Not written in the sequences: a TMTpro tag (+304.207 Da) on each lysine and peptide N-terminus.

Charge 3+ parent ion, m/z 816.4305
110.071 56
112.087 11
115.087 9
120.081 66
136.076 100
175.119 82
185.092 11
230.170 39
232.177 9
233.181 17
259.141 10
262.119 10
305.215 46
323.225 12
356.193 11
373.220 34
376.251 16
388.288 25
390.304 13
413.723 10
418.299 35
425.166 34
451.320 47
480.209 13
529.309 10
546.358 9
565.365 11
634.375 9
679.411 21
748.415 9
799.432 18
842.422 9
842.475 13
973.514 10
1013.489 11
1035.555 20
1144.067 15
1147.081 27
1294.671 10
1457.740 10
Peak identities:
Imm-R-NH3 112.087
Imm-F 120.081
Imm-Y 136.076
y1 175.119
internal PS 185.092
y2-NH3 259.141
internal FN 262.119
intact tag 305.215
y3-NH3 356.193
y3 373.220
a1 390.304
b1 418.299
b2 565.365
b3 679.411
y7 799.432
b4 842.475
b5 973.514
y9-NH3 1035.555
y12-NH3 1294.671
y13-NH3 1457.740
What it could be:
- LFNYMYSTAPRPSLEPTR (fairly high, 90%)
Modifications: only the fixed ones
Elemental formula: C105[13C]7H172N26[15N]2O31S
Theoretical neutral mass: 2446.2640 Da
Matched intensity: 58%
Backbone bonds with an ion: 8 of 17
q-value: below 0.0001
Protein match: [Pyruvate dehydrogenase (acetyl-transferring)] kinase isozyme 3, mitochondrial (PDK3, Q15120)
Protein's organism: Homo sapiens
Neutral mass: 2446.270 Da

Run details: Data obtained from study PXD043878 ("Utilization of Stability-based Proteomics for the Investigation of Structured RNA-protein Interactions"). The sample derives from Homo sapiens. Recorded for this sample: strain: LNCaP; material: nuclear lysate. Enzymatic digestion was performed using trypsin. Run on Orbitrap Exploris 480, fragmented with HCD.